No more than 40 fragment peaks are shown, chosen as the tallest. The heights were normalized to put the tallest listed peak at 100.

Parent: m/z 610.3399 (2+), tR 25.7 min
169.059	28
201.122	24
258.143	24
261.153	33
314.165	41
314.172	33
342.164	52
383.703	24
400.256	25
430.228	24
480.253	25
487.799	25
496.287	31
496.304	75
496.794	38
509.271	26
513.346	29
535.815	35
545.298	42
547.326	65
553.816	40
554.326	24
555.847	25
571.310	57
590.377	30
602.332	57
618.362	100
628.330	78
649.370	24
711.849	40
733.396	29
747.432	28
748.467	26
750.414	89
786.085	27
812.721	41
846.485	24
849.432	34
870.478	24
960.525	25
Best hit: (ac)-ADIKTGIFAKN
Confidence: confident
Also possible: none close
Precursor error: +3.6 ppm
Explained intensity: 39%
Organism: Mus musculus
Neutral mass: 1218.665 Da
Peak assignments: y2 (261.153) | y6 (649.370) | y7 (750.414) | y9 2+ (496.304) | y10 2+ (553.816) | b3 (342.164) | b5 (571.310) | b6 (628.330) | y7-NH3 (733.396) | y10-NH3 2+ (545.298) | b8-H2O (870.478) | a3 (314.172) | IKTG internal (400.256)

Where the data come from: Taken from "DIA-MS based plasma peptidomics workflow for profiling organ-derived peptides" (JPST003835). The sample material stems from Mus musculus. Sample conditions: material: cerebellum; extract: endogenous peptide extract. The peptides under study were measured in the absence of a protease digestion step. Instrument = timsTOF HT.